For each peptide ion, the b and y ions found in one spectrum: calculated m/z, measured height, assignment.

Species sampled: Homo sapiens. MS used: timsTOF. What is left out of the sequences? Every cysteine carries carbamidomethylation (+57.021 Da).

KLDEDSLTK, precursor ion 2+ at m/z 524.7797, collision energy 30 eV
242.186 27 b2
248.160 32 y2
357.213 32 b3
361.245 19 y3
448.277 100 y4
486.256 23 b4
563.304 37 y5
601.283 13 b5
688.315 54 b6
692.346 23 y6
801.399 66 b7
807.373 48 y7
902.447 24 b8
920.457 73 y8

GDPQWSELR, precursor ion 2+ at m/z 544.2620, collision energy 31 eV
288.203 27 y2
417.246 16 y3
504.278 99 y4
584.246 70 b5
690.357 100 y5
818.416 24 y6
915.468 38 y7

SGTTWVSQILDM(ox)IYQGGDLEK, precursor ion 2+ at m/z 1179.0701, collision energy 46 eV
389.239 52 y3
504.266 83 y4
533.235 43 b5
561.288 33 y5
618.309 46 y6
632.304 22 b6
719.336 100 b7
746.368 39 y7
847.394 33 b8
909.431 39 y8
960.479 45 b9
1022.515 53 y9
1073.563 55 b10
1169.551 50 y10
1188.589 42 b11
1284.578 49 y11
1397.662 88 y12

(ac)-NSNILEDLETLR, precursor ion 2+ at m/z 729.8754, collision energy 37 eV
288.203 73 y2
358.136 100 b3
389.251 71 y3
471.220 52 b4
518.293 31 y4
631.377 67 y5
713.346 46 b6
746.404 50 y6
875.447 23 y7
988.531 20 y8
1101.615 48 y9
1215.658 27 y10

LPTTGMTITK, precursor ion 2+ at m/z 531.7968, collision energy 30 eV
248.160 42 y2
361.245 36 y3
413.239 48 b4
462.292 61 y4
593.333 19 y5
601.301 36 b6
650.354 85 y6
702.349 35 b7
751.402 100 y7
815.433 43 b8
852.450 58 y8
916.481 15 b9
949.502 95 y9

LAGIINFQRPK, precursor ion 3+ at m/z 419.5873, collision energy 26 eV
242.150 42 b3
355.234 20 b4
400.267 40 y3
451.764 54 y7++
528.325 34 y4
536.817 45 y9++
572.335 18 y10++
675.394 58 y5
789.437 100 y6
902.521 21 y7
1072.626 30 y9

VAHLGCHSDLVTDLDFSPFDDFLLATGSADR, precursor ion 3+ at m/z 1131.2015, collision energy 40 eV
448.215 96 y4
606.284 87 y6
677.321 100 y7
759.872 64 b14++
790.405 23 y8
890.920 69 b16++
903.489 36 y9
934.436 51 b17++
1102.013 59 y20++
1114.010 36 b20++
1171.523 60 b21++
1245.057 51 b22++
1265.603 41 y23++
1301.600 62 b23++
1358.142 44 b24++

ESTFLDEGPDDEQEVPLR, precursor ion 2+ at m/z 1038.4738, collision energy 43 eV
385.256 100 y3
465.198 54 b4
484.324 77 y4
578.282 51 b5
613.367 44 y5
693.309 88 b6
741.425 48 y6
822.352 77 b7
879.373 88 b8
985.495 23 y8
1100.522 25 y9
1197.575 24 y10
1254.596 51 y11
1383.639 28 y12
1498.666 21 y13

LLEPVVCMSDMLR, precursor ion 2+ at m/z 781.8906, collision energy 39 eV
227.175 44 b2
356.218 16 b3
419.243 42 y3
453.271 29 b4
534.270 25 y4
552.339 45 b5
621.302 86 y5
651.408 21 b6
752.343 25 y6
811.438 34 b7
912.374 100 y7
1011.442 18 y8
1110.510 19 y9
1144.538 24 b10
1207.563 60 y10
1336.606 16 y11

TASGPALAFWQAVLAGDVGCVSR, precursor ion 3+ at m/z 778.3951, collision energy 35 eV
666.340 100 y13++
960.493 94 y18++
1009.020 35 y19++
1116.565 80 y22++

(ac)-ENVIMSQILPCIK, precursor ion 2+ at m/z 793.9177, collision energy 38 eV
260.197 27 y2
286.103 32 b2
385.172 74 b3
420.228 28 y3
498.256 22 b4
517.280 100 y4
629.296 17 b5
630.364 49 y5
716.328 24 b6
743.448 11 y6
844.387 26 b7
871.507 22 y7
957.471 19 b8
958.539 28 y8
1070.555 17 b9
1089.579 17 y9
1202.664 40 y10
1301.732 25 y11
1327.638 13 b11